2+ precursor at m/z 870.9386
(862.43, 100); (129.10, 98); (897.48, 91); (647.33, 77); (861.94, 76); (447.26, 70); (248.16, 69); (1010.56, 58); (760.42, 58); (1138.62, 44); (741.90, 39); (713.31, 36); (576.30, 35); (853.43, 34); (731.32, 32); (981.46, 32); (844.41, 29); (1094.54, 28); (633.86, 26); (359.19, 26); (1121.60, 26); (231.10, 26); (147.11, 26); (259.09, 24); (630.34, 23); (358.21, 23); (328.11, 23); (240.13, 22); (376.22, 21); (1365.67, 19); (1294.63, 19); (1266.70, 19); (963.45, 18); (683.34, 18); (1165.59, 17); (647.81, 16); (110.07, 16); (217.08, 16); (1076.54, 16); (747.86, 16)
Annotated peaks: parent-NH3++ at 862.43, y1-H2O+ at 129.10, y8+ at 897.48, y6+ at 647.33, parent-H2O++ at 861.94, y4+ at 447.26, y2+ at 248.16, y9+ at 1010.56, y7+ at 760.42, y10+ at 1138.62, y13++ at 741.90, b6-H2O+ at 713.31, y5+ at 576.30, b6+ at 731.32, b8+ at 981.46, b7+ at 844.41, b9+ at 1094.54, y11++ at 633.86, y3-NH3+ at 359.19, y10-NH3+ at 1121.60, a2+ at 231.10, y1+ at 147.11, b2+ at 259.09, y3-H2O+ at 358.21, b3-H2O+ at 328.11, y3+ at 376.22, b12+ at 1365.67, b11+ at 1294.63, y11+ at 1266.70, b8-H2O+ at 963.45, b12++ at 683.34, b10+ at 1165.59, b11++ at 647.81, H immonium at 110.07, int(ES) at 217.08, b9-H2O+ at 1076.54
Candidate sequences:
* EESEKQLHLAEAQTK, 99%
PTMs: none
Monoisotopic mass: 1739.8690 Da
Error: -3.6 ppm
Protein match: Ribosome-binding protein 1 (Rrbp1, Q99PL5)
Residues: 1250-1264
Species: Mus musculus
Precursor neutral mass: 1739.863 Da
Residues the ladder does not order: S3-E4

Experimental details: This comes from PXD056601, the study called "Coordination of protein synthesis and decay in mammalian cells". The sample originates from Mus musculus. Enzymatic digestion was performed using trypsin. Instrument: Orbitrap Exploris 480; fragmentation: HCD.